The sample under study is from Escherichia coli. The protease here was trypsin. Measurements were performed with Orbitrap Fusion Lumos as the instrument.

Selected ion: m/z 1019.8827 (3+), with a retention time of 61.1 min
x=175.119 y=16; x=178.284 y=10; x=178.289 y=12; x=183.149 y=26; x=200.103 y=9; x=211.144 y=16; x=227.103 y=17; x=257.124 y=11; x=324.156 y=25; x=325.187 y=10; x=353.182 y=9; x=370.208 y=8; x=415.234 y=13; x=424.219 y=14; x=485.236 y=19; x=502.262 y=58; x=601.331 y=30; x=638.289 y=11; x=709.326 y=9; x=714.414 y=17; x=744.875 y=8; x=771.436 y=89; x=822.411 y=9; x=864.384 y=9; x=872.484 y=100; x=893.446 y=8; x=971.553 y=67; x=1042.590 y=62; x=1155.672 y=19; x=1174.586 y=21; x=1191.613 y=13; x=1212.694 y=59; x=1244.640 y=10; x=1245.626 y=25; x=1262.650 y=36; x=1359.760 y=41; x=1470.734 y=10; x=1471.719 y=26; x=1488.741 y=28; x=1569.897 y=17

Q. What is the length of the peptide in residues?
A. It contains 31 residues.

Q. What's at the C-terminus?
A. Arginine, written R.

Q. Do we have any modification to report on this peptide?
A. No, none to report.

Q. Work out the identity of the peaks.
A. 872.484 [y8+], 771.436 [y7+], 971.553 [y9+], 1042.590 [y10+], 1212.694 [y12+], 502.262 [y4+], 1359.760 [y13+], 1262.650 [b14+], 601.331 [y5+], 1488.741 [b16+], 1471.719 [b16-NH3+], 183.149 [int PI-CO], 1245.626 [b14-NH3+], 324.156 [int PEP], 1174.586 [b13-NH3+], 1155.672 [y11+], 485.236 [y4-NH3+], 714.414 [y6+], 227.103 [int PE], 1569.897 [y15+], 175.119 [y1+], 211.144 [int PI], 424.219 [b5-NH3+], 1191.613 [b13+], 415.234 [int PIFG], 257.124 [b3+], 1470.734 [b16-H2O+], 1244.640 [b14-H2O+], 353.182 [b4-NH3+], 200.103 [b2+], 744.875 [b16++], 370.208 [b4+]

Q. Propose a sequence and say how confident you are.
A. QAGIALAGGHSIDAPEPIFGLAVTGIVPTER - 99%